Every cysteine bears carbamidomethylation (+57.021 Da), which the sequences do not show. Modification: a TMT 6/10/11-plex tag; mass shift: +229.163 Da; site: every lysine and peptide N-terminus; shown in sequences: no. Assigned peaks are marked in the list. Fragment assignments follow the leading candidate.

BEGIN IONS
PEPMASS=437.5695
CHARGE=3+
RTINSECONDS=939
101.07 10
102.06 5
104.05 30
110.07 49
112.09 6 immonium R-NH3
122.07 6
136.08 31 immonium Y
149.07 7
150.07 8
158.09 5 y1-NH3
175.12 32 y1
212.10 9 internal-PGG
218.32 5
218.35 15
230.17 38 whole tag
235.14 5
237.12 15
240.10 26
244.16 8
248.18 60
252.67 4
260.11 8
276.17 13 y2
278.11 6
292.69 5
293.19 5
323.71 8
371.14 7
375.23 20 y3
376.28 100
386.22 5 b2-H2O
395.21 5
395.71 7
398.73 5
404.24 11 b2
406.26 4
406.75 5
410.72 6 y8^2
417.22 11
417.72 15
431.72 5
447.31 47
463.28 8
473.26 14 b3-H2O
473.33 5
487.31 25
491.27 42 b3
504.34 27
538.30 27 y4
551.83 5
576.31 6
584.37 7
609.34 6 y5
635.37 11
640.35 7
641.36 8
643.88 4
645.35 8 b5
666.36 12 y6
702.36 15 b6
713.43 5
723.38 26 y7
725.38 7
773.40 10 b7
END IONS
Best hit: SSSPGGAYVTR [high, 99%]
Calculated mass: 1309.6829 Da; Error: +2.9 ppm; Bond coverage: 9 of 10; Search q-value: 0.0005; Protein: Vimentin (Vim, P31000); Location: 54-64; Specificity: one end was not made by the enzyme; Order not fixed by the main ion series: S1-S2

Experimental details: This one is from Rattus norvegicus. Recorded for this sample: material: adenohypophysis; multiplexed conditions: negative control and GnRH (gonadorelin) treated. Proteins were proteolysed with trypsin. Measured on Q Exactive HF (HCD).